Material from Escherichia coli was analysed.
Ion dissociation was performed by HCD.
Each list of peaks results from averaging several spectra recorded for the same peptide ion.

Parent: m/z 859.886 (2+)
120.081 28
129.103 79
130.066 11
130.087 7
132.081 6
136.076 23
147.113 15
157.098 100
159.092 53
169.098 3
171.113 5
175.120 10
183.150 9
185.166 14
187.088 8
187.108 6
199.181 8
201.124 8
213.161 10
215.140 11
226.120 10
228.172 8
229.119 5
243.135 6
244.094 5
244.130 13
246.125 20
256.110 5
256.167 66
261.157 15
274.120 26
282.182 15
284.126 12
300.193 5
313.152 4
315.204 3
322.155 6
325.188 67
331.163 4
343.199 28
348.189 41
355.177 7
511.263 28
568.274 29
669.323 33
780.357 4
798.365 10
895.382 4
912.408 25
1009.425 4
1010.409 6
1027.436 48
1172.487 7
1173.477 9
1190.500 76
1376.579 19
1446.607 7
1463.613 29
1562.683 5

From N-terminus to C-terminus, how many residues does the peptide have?
Number of residues: 14.

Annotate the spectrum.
[(147.113, "y1+"), (261.157, "y2+"), (348.189, "y3+"), (568.274, "y5+"), (669.323, "y6+"), (798.365, "y7+"), (912.408, "y8+"), (1027.436, "y9+"), (1190.500, "y10+"), (1376.579, "y11+"), (1463.613, "y12+"), (1562.683, "y13+"), (157.098, "b1+"), (256.167, "b2+"), (343.199, "b3+"), (130.087, "y1-NH3+"), (244.130, "y2-NH3+"), (331.163, "y3-NH3+"), (780.357, "y7-H2O+"), (895.382, "y8-NH3+"), (1009.425, "y9-H2O+"), (1010.409, "y9-NH3+"), (1172.487, "y10-H2O+"), (1173.477, "y10-NH3+"), (325.188, "b3-H2O+"), (129.103, "a1+"), (228.172, "a2+"), (315.204, "a3+"), (169.098, "internal VS-H2O"), (187.108, "internal VS"), (244.094, "internal NE"), (246.125, "internal SW-CO"), (256.110, "internal SW-H2O"), (274.120, "internal SW"), (136.076, "Imm-Y"), (159.092, "Imm-W")]

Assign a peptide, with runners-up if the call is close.
* (carb)-LVSWYDNETGYSNK 0.99

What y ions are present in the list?
y1, y2, y3, y5, y6, y7, y8, y9, y10, y11, y12 and y13.